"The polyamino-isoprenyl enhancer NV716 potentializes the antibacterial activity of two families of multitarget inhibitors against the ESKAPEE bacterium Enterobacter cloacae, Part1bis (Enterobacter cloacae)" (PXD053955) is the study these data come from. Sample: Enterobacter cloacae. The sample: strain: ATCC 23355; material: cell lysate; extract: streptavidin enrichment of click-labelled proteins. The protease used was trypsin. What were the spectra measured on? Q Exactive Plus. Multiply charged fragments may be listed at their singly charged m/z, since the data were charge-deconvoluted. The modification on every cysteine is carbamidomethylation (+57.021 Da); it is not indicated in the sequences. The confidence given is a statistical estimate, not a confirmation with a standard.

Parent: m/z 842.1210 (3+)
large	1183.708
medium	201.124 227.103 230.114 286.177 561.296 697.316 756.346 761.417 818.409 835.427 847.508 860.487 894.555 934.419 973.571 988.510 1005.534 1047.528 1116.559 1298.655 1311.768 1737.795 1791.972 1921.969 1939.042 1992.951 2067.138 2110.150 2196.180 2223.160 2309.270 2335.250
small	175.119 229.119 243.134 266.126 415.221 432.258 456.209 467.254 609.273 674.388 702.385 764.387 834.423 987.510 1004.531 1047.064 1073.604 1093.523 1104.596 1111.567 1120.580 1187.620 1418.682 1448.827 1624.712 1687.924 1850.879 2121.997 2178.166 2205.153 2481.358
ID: TALEK[Carbamyl]FSQQHQPLLVSLESLGR
Confidence in the match: probable, 90%
Next best: none found
Monoisotopic mass: 2523.3445 Da; Cleavages seen: 14 of 21; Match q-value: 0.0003; Organism: Enterobacter cloacae; Precursor neutral mass: 2523.341 Da; Order not fixed by the main ion series: T1-L3, S7-Q9, P12-L13, S19-G21
Interpreted peaks:
| m/z | ion |
|---|---|
| 1183.708 | y11+ |
| 761.417 | y7+ |
| 1939.042 | y17+ |
| 860.487 | y8+ |
| 973.571 | y9+ |
| 1791.972 | y16+ |
| 201.124 | internal SL |
| 1311.768 | y12+ |
| 561.296 | y5+ |
| 2110.150 | y18+ |
| 286.177 | b3+ |
| 2335.250 | y20-NH3+ |
| 432.258 | y4+ |
| 674.388 | y6+ |
| 243.134 | internal LE |
| 415.221 | b4+ |
| 175.119 | y1+ |
| 1047.064 | b18++ |
| 1448.827 | y13+ |
| 1687.924 | y15-NH3+ |
| 266.126 | internal QH |